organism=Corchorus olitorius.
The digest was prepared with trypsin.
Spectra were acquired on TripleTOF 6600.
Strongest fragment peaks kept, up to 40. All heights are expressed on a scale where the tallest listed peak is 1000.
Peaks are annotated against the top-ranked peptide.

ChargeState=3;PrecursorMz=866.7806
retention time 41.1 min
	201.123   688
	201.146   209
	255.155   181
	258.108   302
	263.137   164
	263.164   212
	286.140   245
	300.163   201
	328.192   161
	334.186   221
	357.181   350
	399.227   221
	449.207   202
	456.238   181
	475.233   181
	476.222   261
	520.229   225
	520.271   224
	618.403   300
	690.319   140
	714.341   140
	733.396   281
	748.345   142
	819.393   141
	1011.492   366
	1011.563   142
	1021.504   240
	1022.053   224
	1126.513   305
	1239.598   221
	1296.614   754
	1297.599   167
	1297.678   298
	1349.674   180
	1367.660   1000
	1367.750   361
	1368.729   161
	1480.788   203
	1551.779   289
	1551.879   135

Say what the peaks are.
733.396 -> y6; 1011.492 -> y8 +YD; 1126.513 -> y9 +D; 1239.598 -> y10 +L; 1296.614 -> y11 +G; 1367.660 -> y12 +A; 1480.788 -> y13 +I; 1551.779 -> y14 +A; 1021.504 -> y18(2+); 201.123 -> b2 +TV; 819.393 -> b8; 1349.674 -> y12-H2O; 258.108 -> internal-ADA; 263.137 -> internal-VY; 286.140 -> internal-VAD; 399.227 -> internal-VLDA; 1297.599 -> y11+i

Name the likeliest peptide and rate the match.
TVADAVYVLDAIAGLDYDDKETIK (confidence 0.99)

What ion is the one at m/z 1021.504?
The ion y18(2+) accounts for m/z 1021.504: the last 18 residues (YVLDAIAGLDYDDKETIK), charge 2+.

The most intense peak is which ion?
The signal at m/z 1367.660 is annotated y12: the last 12 residues (AGLDYDDKETIK), charge 1+.

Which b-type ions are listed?
b2 and b8.